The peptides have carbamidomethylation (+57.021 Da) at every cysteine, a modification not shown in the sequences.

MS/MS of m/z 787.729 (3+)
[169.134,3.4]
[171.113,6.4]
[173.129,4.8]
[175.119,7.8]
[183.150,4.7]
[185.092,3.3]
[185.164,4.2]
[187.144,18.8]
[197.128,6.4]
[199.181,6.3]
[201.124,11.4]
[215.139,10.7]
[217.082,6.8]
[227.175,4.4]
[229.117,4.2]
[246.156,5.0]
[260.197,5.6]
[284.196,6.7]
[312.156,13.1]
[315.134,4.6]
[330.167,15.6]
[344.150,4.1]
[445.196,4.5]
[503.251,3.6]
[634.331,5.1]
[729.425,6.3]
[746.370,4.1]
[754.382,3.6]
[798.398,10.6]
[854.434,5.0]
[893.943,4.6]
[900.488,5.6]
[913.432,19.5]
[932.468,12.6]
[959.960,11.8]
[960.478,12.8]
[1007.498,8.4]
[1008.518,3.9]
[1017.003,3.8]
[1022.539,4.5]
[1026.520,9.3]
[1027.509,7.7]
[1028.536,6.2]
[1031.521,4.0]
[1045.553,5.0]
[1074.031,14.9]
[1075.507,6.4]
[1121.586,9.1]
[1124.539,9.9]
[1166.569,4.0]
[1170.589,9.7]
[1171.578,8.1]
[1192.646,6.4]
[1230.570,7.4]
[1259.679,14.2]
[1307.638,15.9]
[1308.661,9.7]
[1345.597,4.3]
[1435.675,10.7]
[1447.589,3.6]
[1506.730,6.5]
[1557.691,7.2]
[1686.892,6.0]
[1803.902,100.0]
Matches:
#1 LTDIDPSLAQHYYDILQEAR (99%)
Elemental formula: C105H161N27O35
Theoretical neutral mass: 2360.1648 Da
Intensity explained: 58%
Backbone bonds with an ion: 14 of 19
Protein match: Ras GTPase-activating-like protein IQGAP1 isoform X1 (iqgap1, A0AC58FXE0)
Explained peaks: 1803.902 y15; 187.144 a2; 1307.638 y10; 330.167 b3; 1074.031 y18++; 312.156 b3-H2O; 959.960 y16++; 201.124 int. SL; 1435.675 y11; 215.139 b2; 1124.539 y19++; 1170.589 y9; 1007.498 y8; 175.119 y1; 217.082 int. TD; 1506.730 y12; 197.128 b2-H2O; 199.181 int. IL-CO; 729.425 y6; 634.331 int. PSLAQH; 246.156 y2; 173.129 int. SL-CO; 893.943 y15-NH3++; 445.196 int. TDID; 227.175 int. IL; 229.117 int. DI; 503.251 y4; 185.092 int. PS

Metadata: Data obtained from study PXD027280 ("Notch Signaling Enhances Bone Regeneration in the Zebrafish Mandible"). The sample was sourced from Danio rerio. Recorded for this sample: material: regenerating mandible tissue. The sample was digested using trypsin. Instrument for these spectra: Q Exactive HF. Fragment peaks have been charge-reduced to 1+ wherever their charge could be determined.